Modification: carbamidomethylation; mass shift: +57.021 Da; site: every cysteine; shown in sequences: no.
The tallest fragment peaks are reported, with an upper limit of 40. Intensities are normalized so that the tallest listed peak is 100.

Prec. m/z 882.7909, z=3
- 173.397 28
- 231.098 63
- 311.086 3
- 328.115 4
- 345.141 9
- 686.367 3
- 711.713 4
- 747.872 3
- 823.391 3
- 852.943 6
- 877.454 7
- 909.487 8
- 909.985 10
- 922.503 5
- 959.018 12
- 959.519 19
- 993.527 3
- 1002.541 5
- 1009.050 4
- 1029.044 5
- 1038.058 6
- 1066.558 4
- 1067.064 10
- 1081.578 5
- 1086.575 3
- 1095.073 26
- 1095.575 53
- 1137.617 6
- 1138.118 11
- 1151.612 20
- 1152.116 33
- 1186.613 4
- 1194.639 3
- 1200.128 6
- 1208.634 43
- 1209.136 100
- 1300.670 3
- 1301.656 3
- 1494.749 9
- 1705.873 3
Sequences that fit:
#1 WVDWHVVHQLGHPILVSAGGINPD (prob. 99%)
Theoretical neutral mass: 2645.3503 Da | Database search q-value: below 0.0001 | Precursor neutral mass: 2645.351 Da | Specificity: one end was not made by the enzyme
Fragment matches: 231.098 y2; 328.115 y3-NH3; 345.141 y3; 747.872 b12++; 823.391 b6; 852.943 b14++; 909.487 b15++; 909.985 b15++ isotope; 959.018 b16++; 959.519 b16++ isotope; 993.527 b17-H2O++; 1002.541 b17++; 1029.044 b18-H2O++; 1038.058 b18++; 1066.558 b19++; 1067.064 b19++ isotope; 1086.575 b20-NH3++; 1095.073 b20++; 1095.575 b20++ isotope; 1151.612 b21++; 1152.116 b21++ isotope; 1200.128 b22-NH3++; 1208.634 b22++; 1209.136 b22++ isotope; 1300.670 b10; 1494.749 b12

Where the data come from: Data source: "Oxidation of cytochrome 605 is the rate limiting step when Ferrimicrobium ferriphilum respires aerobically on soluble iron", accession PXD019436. The biological material was derived from Ferrimicrobium acidiphilum DSM 19497. Proteolysis was carried out with trypsin. The spectra come from Orbitrap Fusion, and fragmentation was by HCD.